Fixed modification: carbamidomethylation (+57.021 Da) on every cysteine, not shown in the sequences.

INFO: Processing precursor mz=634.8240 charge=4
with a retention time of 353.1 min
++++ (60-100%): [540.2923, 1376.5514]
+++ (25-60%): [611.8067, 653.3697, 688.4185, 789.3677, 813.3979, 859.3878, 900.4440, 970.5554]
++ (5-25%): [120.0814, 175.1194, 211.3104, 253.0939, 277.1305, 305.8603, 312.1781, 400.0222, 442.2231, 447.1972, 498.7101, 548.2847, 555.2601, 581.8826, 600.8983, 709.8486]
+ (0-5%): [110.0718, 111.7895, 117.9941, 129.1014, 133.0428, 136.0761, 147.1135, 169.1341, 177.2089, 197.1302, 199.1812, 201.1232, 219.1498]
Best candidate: DHAETAFSHLLLTLSSCLVEHR
Confidence: high, 90%
Modified residues: only the fixed ones
Theoretical neutral mass: 2535.2540 Da
Mass error: +5.1 ppm
Matched intensity: 54%
Backbone bonds with an ion: 10 of 21
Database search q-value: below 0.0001
Species: Toxoplasma gondii
Neutral mass: 2535.267 Da
Order not shown by the fragments: D1-H2, A3-H9, L12-S15, V19-E20
Labelled peaks: 175.1194 (y1) | 312.1781 (y2) | 540.2923 (y4) | 653.3697 (y5) | 813.3979 (y6) | 900.4440 (y7) | 253.0939 (b2) | 498.7101 (b9^2) | 555.2601 (b10^2) | 611.8067 (b11^2) | 709.8486 (b13-H2O^2) | 201.1232 (int LS) | 110.0718 (immonium H) | 120.0814 (immonium F) | 133.0428 (immonium C(cam))

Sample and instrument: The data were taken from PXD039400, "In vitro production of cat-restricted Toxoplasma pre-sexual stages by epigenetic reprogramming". Organisms in this study: Homo sapiens and Toxoplasma gondii RH. Experimental condition: strain: RH AP2XII-1 mAID / AP2XI-2 mAID; material: infected human foreskin fibroblast cells; genotype: AP2XII-1 and AP2XI-2 conditional double knockdown (auxin-inducible degron); treatment: indole-3-acetic acid (AP2 depletion); time: 48 h; medium: DMEM with 10% fetal bovine serum. enzyme=trypsin. The mass spectrometer used for acquisition was Q Exactive HF.